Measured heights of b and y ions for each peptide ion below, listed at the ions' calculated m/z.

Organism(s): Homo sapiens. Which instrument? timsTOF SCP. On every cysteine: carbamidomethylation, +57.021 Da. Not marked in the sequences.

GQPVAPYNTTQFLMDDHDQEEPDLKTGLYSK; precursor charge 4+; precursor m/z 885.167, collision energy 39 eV
234.145 <486> <y2>
382.208 <579> <b4>
397.208 <467> <y3>
453.246 <448> <b5>
561.314 <514> <y10++>
567.314 <504> <y5>
668.361 <243> <y6>
690.356 <271> <y12++>
754.386 <756> <y13++>
909.540 <532> <y8>
1029.500 <756> <b10>
1060.976 <999> <y18++>
1121.620 <327> <y10>
1255.081 <196> <y21++>
1494.682 <364> <y25++>

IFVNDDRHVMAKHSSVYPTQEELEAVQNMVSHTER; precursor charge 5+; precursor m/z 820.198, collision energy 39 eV
261.160 <607> <b2>
405.209 <522> <y3>
430.208 <400> <y7++>
474.271 <377> <b4>
487.230 <538> <y8++>
542.268 <538> <y4>
548.780 <530> <b9++>
551.259 <776> <y9++>
589.298 <346> <b5>
600.793 <438> <y10++>
614.301 <169> <b10++>
629.300 <807> <y5>
636.312 <999> <y11++>
700.833 <653> <y12++>
704.325 <522> <b6>
728.369 <991> <y6>
757.375 <630> <y13++>
821.896 <476> <y14++>
825.912 <361> <b14++>
859.409 <377> <y7>
860.426 <438> <b7>
869.428 <184> <b15++>
886.418 <538> <y15++>
918.962 <868> <b16++>
950.447 <300> <y16++>
973.452 <353> <y8>
1000.494 <522> <b17++>
1049.497 <461> <y18++>
1101.511 <184> <y9>
1131.029 <515> <y19++>
1200.579 <254> <y10>
1271.616 <384> <y11>

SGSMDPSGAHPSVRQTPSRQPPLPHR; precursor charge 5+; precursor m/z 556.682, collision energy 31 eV
232.093 <416> <b3>
310.187 <649> <y5++>
358.714 <642> <y6++>
409.231 <430> <y3>
478.160 <365> <b5>
522.315 <452> <y4>
544.310 <547> <y9++>
592.836 <503> <y10++>
619.367 <656> <y5>
643.360 <481> <y11++>
707.389 <999> <y12++>
716.420 <919> <y6>
785.440 <255> <y13++>
844.479 <314> <y7>
927.016 <80> <y16++>

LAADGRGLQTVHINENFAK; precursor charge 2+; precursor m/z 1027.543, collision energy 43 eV
365.218 <745> <y3>
479.261 <805> <y4>
608.304 <641> <y5>
722.347 <731> <y6>
835.431 <999> <y7>
972.490 <597> <y8>
1082.595 <194> <b11>

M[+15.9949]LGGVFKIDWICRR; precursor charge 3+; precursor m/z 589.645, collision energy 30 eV
261.127 <129> <b2>
318.148 <72> <b3>
331.220 <259> <y2>
375.170 <712> <b4>
395.711 <633> <y5++>
453.224 <826> <y6++>
474.238 <367> <b5>
491.251 <575> <y3>
509.766 <510> <y7++>
573.814 <783> <y8++>
604.335 <101> <y4>
621.307 <388> <b6>
647.348 <65> <y9++>
696.882 <568> <y10++>
725.393 <525> <y11++>
753.904 <999> <y12++>
790.414 <144> <y5>
810.446 <481> <y13++>
905.441 <187> <y6>
1018.525 <65> <y7>
1276.676 <273> <b11>

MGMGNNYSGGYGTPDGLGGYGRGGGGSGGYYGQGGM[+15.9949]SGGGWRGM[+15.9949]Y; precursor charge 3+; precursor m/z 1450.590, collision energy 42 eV
542.239 <356> <y4>
768.280 <203> <b7>
855.312 <356> <b8>
899.383 <999> <y8>

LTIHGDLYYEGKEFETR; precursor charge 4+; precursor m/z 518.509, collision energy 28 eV
276.167 <874> <y2>
319.169 <447> <b6++>
328.223 <255> <b3>
405.209 <115> <y3>
433.722 <999> <y7++>
465.282 <235> <b4>
498.243 <255> <y8++>
522.303 <240> <b5>
552.278 <317> <y4>
579.775 <408> <y9++>
637.330 <466> <b6>
661.307 <283> <y10++>
681.320 <235> <y5>
750.414 <288> <b7>
803.873 <221> <y13++>
809.415 <101> <y6>
866.437 <86> <y7>
913.478 <53> <b8>
995.479 <168> <y8>

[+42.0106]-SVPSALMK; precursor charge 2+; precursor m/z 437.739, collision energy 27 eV
391.237 <999> <y3>
462.274 <556> <y4>
549.307 <474> <y5>
646.359 <618> <y6>
745.428 <453> <y7>

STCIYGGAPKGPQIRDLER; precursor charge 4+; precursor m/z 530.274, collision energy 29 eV
349.118 <952> <b3>
417.246 <694> <y3>
513.788 <905> <y8++>
532.273 <670> <y4>
542.299 <999> <y9++>
606.346 <928> <y10++>
654.873 <564> <y11++>
718.902 <341> <y13++>
747.413 <740> <y14++>
828.944 <893> <y15++>
885.487 <987> <y16++>
929.516 <212> <y7>

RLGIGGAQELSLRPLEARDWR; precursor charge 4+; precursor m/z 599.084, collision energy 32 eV
352.185 <999> <y5++>
361.198 <985> <y2>
497.319 <230> <b5>
521.775 <359> <y8++>
554.341 <207> <b6>
598.343 <304> <b12++>
599.826 <129> <y9++>
625.378 <41> <b7>
753.437 <239> <b8>
756.426 <110> <y12++>
781.462 <299> <b15++>
820.947 <327> <y13++>
845.984 <359> <b16++>
882.479 <166> <b9>

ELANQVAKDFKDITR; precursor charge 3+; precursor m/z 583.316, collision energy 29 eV
243.134 <503> <b2>
316.690 <815> <y5++>
389.251 <208> <y3>
390.224 <727> <y6++>
427.740 <679> <b8++>
504.278 <599> <y4>
511.785 <527> <y8++>
547.304 <440> <y9++>
556.273 <440> <b5>
596.838 <975> <y10++>
632.373 <471> <y5>
660.867 <456> <y11++>
680.349 <424> <b12++>
717.889 <551> <y12++>
753.407 <999> <y13++>
779.441 <352> <y6>
854.473 <456> <b8>
894.468 <280> <y7>
969.500 <352> <b9>
1192.668 <160> <y10>

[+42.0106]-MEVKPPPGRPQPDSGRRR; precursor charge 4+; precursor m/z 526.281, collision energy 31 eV
303.101 <936> <b2>
314.162 <404> <b5++>
316.191 <999> <y5++>
331.220 <106> <y2>
402.169 <261> <b3>
422.231 <255> <y7++>
487.321 <60> <y3>
517.776 <205> <b9++>
530.264 <208> <b4>
534.786 <619> <y9++>
544.343 <251> <y4>
612.837 <136> <y10++>
627.317 <308> <b5>
630.332 <318> <b11++>
631.375 <334> <y5>
641.348 <189> <y11++>
678.858 <202> <b12++>
689.874 <360> <y12++>
738.401 <599> <y13++>
786.927 <241> <y14++>
878.444 <86> <b8>
1068.566 <225> <y9>